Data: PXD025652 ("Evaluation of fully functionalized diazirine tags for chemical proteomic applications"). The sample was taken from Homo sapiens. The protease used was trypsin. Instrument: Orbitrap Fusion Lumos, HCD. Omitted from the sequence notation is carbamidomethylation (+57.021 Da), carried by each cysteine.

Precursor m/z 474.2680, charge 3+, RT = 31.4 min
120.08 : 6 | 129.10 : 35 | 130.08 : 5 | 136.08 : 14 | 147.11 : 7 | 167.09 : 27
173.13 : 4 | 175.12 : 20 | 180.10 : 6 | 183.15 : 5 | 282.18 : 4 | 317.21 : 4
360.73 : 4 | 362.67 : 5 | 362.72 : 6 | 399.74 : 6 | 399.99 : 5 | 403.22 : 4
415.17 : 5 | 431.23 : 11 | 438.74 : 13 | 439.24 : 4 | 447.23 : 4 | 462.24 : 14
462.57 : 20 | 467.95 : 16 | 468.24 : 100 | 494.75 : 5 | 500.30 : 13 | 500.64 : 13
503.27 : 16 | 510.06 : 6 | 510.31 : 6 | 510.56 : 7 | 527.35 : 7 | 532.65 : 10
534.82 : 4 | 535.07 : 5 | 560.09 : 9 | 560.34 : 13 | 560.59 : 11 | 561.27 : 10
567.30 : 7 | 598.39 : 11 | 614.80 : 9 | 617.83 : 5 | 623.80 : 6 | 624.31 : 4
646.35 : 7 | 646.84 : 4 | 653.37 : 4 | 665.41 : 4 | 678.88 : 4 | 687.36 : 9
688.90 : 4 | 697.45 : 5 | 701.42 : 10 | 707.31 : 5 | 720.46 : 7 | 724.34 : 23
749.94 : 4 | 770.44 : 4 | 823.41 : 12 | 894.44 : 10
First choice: KVLSVAVYNHYK
Match probability: 99%
Modifications: none
Explained intensity: 24%
Cleavages seen: 7 of 11
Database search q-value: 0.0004
From protein: ATP-dependent clpX-like chaperone, mitochondrial (CLPX, O76031)
Residues: 188-199
Protein's organism: Homo sapiens
Neutral mass: 1419.782 Da
What each peak is: y1-H2O at 129.10, y1-NH3 at 130.08, immonium Y at 136.08, y1 at 147.11, y5++ at 362.67, y3 at 447.23, b5 at 527.35, y4 at 561.27, b6 at 598.39, y11++ at 646.84, b7 at 697.45, y5-NH3 at 707.31, y5 at 724.34, y6 at 823.41, y7 at 894.44